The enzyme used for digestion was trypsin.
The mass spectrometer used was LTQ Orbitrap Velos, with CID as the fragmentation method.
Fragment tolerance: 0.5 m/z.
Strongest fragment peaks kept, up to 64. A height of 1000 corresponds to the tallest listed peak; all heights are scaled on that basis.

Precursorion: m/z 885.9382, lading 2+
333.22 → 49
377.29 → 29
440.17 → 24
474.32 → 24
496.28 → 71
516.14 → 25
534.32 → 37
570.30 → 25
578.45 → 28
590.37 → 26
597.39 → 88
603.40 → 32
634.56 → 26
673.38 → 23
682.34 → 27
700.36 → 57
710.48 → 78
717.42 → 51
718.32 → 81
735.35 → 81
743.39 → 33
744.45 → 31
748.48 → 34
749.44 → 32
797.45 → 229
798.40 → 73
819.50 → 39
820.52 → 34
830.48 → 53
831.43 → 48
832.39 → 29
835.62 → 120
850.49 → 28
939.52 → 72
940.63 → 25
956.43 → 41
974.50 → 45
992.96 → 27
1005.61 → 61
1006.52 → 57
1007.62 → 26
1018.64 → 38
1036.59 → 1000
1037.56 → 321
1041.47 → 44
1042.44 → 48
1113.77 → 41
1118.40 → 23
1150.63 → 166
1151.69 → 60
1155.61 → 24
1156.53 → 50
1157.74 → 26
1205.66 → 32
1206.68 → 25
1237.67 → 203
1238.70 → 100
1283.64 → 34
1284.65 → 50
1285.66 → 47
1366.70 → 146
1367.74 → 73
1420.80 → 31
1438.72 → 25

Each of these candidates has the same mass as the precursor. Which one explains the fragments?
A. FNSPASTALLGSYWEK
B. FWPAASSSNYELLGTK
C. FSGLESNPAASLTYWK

C fits best. Matching b and y ions: 0 for A, 0 for B and 15 for C.

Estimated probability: 99%
Peak labels:
ion	m/z
y2	333.22
a4	377.29
y3	496.28
b5	534.32
y4	597.39
b6-18	603.40
y5	710.48
b7-18	717.42
b7-17	718.32
b7	735.35
y6	797.45
y6 iso1	798.40
b8	832.39
y7-18	850.49
y8	939.52
y8 iso1	940.63
b10-18	956.43
b10	974.50
y9-18	1018.64
y9	1036.59
y9 iso1	1037.56
y10	1150.63
y10 iso1	1151.69
b12-18	1156.53
y11	1237.67
y11 iso1	1238.70
y12	1366.70
y12 iso1	1367.74
b14-18	1420.80
b14	1438.72